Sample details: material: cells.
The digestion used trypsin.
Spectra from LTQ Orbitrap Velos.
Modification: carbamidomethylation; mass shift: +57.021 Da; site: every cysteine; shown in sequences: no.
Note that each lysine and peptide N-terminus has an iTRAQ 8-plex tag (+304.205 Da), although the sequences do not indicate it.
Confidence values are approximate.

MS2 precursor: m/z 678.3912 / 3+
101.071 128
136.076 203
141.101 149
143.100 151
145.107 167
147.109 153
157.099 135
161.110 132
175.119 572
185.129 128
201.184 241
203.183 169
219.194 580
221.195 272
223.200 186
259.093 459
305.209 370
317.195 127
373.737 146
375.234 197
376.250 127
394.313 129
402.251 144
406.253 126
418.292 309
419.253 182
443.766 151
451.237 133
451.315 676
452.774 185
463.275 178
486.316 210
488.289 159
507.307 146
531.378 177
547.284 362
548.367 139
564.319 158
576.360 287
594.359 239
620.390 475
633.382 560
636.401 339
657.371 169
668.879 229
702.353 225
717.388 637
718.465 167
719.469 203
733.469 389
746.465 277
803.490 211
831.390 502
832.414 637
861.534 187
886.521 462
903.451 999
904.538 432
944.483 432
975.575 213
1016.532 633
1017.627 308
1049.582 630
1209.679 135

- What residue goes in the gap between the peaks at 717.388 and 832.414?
  That is a gap of 115.026, so it matches aspartate (D) (residue mass 115.027).

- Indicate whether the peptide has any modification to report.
  No, none.

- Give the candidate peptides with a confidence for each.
  SAIGIGTLLADGLGDTVR (0.99)

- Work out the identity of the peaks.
  175.119 (y1 +R), 375.234 (y3 +TV), 547.284 (y5 +GD), 717.388 (y7 +GL), 832.414 (y8 +D), 903.451 (y9 +A), 1016.532 (y10 +L), 463.275 (b2 +SA), 576.360 (b3 +I), 633.382 (b4 +G), 746.465 (b5 +I), 803.490 (b6 +G), 904.538 (b7 +T), 1017.627 (b8 +L), 886.521 (b7-18), 548.367 (a3), 305.209 (tag ion)

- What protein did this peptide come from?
  4-hydroxy-3-methylbut-2-en-1-yl diphosphate synthase (ferredoxin), chloroplastic (HDS, B6DX96), residues 322 to 339 (not unique: other genes encoding it, 1).

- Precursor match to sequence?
  Error in ppm: +2.3 (calculated m/z 678.3897).